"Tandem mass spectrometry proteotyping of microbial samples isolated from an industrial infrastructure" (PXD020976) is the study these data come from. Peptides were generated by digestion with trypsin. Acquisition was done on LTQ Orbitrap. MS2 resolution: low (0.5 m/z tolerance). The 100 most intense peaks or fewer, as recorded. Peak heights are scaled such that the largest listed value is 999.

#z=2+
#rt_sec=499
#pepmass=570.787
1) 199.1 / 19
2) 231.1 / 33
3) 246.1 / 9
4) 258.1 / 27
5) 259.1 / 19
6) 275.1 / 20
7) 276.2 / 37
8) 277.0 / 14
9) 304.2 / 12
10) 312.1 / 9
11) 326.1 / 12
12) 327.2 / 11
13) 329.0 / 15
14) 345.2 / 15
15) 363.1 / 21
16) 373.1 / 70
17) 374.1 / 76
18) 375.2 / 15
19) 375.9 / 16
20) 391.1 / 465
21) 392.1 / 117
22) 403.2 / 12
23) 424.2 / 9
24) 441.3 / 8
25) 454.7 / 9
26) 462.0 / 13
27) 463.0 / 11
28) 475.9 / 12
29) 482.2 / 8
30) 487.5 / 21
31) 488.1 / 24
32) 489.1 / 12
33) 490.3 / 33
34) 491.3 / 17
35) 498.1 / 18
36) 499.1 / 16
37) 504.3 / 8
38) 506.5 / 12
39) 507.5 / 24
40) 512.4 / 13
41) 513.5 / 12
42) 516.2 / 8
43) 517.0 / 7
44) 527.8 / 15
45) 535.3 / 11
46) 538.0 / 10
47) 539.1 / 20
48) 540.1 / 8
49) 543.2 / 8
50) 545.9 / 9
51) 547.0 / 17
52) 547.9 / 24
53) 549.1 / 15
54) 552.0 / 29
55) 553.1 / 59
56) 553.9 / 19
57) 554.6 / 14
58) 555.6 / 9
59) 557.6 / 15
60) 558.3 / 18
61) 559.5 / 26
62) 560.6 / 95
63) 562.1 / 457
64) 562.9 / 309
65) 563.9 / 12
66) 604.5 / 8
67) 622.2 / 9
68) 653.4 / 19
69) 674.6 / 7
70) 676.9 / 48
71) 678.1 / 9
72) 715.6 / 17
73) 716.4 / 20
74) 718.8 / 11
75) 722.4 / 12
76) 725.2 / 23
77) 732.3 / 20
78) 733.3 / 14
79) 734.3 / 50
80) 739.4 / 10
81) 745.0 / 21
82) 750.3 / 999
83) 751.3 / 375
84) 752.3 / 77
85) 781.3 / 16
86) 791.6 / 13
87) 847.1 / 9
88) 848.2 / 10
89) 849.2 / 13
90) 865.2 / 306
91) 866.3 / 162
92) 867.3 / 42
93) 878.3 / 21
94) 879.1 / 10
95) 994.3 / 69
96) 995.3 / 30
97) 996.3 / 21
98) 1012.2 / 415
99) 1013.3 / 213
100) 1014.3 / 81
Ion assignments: 275.1 y_3 +GAK; 490.3 y_5 +SQ; 750.3 y_7 +PY; 865.2 y_8 +D; 1012.2 y_9 +F; 276.2 b_2 +KF; 391.1 b_3 +D; 488.1 b_4 +P; 373.1 b_3-18; 374.1 b_3-17; 363.1 a_3; 562.1 prec-18^2+; 375.2 b_3-17 isotope; 392.1 b_3 isotope; 751.3 y_7 isotope; 1013.3 y_9 isotope
First choice: KFDPYSQGAK
Confidence: firm
Elemental formula: C52H77N13O16; Calculated mass: 1139.5611 Da; Backbone bonds with an ion: 6 of 9; Neutral mass: 1139.559 Da; Order not shown by the fragments: S6-Q7, G8-K10